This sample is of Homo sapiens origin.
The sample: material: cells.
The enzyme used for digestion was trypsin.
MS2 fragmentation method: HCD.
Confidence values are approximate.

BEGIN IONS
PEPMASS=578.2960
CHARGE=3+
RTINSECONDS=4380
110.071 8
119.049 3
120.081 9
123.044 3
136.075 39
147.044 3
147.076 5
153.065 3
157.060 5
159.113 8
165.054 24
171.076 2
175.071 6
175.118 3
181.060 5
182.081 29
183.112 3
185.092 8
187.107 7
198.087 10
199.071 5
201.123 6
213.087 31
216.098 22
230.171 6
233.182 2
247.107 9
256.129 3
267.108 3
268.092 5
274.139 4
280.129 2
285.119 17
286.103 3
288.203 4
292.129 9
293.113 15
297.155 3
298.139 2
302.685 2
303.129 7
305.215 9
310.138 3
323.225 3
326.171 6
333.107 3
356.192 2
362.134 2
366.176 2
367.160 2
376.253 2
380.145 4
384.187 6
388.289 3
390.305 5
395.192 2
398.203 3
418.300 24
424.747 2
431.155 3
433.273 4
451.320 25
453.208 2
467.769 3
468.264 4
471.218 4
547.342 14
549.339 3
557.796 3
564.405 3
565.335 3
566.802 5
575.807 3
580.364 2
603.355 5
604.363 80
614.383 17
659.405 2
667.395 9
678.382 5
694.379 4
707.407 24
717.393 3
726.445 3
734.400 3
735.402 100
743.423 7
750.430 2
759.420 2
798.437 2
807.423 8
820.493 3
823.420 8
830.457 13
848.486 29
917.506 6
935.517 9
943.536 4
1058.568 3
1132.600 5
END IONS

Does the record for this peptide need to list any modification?
Reportable modification: yes; a TMTpro tag on the N-terminus.

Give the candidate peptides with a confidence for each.
[TMTpro]-LEGMLSQSVSSQY
Posterior probability: 99%

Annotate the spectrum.
Imm-Y	136.075
int SS-CO	147.076
int SS-H2O	157.060
int SV-CO	159.113
int SS	175.071
y1	182.081
int LS-H2O	183.112
int SV	187.107
int SQ-H2O	198.087
int LS	201.123
int SQ	216.098
int SVS-H2O	256.129
int SVS	274.139
int SQS-H2O	285.119
y2-H2O	292.129
y2-NH3	293.113
int SQS	303.129
whole tag	305.215
y2	310.138
y3-NH3	380.145
a1	390.305
b1	418.300
b2	547.342
b3	604.363
a4	707.407
b4-H2O	717.393
b4	735.402
a5	820.493
b5	848.486
b6-H2O	917.506
b6	935.517
b8-H2O	1132.600

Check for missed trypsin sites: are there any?
No missed cleavages.

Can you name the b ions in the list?
b1, b2, b3, b4, b5 and b6.